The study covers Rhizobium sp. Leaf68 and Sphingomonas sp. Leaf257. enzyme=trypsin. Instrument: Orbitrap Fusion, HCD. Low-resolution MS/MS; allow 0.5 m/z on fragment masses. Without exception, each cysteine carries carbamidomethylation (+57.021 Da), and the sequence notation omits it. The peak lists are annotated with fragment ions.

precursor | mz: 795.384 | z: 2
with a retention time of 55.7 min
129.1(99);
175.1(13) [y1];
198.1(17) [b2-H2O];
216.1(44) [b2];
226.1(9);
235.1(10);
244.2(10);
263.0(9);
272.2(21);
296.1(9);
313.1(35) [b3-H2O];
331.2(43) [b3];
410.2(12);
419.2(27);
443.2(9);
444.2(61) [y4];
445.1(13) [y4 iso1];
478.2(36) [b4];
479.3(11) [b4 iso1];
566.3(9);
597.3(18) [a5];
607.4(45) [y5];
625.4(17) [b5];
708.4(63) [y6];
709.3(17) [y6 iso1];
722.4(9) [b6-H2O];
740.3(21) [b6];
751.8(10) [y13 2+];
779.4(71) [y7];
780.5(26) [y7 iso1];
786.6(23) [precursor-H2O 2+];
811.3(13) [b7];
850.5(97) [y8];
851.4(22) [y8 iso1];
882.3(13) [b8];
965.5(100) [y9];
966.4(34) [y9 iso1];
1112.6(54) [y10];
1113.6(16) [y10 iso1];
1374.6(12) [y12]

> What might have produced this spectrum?
SKDFFDAATYPTAR - 0.99

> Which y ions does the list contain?
y1, y4, y5, y6, y7, y8, y9, y10, y12 and y13.

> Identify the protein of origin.
YceI family protein (N4G62_11365, A0ABU5LRR0, Sphingomonas sanguinis), residues 104 to 117 (not unique: other genes encoding it, 4).